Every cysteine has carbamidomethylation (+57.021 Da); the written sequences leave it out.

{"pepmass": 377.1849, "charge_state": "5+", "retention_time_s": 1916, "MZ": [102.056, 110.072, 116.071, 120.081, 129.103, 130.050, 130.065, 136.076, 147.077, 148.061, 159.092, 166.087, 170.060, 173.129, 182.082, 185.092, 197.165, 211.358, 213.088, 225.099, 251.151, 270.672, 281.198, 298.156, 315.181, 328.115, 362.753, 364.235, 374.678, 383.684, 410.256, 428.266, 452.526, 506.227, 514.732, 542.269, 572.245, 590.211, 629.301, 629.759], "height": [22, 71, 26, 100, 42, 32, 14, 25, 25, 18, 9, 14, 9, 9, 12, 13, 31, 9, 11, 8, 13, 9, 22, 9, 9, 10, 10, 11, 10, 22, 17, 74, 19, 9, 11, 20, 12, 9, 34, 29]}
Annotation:
102.056 → y1-H2O
110.072 → H immonium
120.081 → F immonium
159.092 → W immonium
185.092 → int. PD-CO
213.088 → int. PD
225.099 → int. HS
298.156 → b2-NH3
315.181 → b2
328.115 → int. PDD
374.678 → y6-H2O(2+)
383.684 → y6(2+)
410.256 → b3-H2O
428.266 → b3
452.526 → y11(3+)
514.732 → y8(2+)
542.269 → y4
572.245 → y9(2+)
590.211 → int. PDDFD
629.301 → y5
629.759 → y10(2+)
Best match: KWIVPDDFDHSHRET
How sure: 99%
Other candidates: none
Modified residues: none
Precursor mass error: +4.0 ppm
Share of listed intensity explained: 60%
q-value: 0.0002
Observed mass: 1880.888 Da

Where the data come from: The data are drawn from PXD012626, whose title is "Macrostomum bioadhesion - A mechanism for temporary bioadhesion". The sample was taken from Macrostomum lignano. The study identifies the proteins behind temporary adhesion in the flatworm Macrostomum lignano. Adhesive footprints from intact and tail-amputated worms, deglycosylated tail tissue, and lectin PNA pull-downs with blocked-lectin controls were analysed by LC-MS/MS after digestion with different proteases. Sample details: strain: DV1; material: tail tissue; extract: deglycosylated. Cleavage enzyme: Lys-N. The instrument in this experiment was Q Exactive; ions were fragmented by HCD.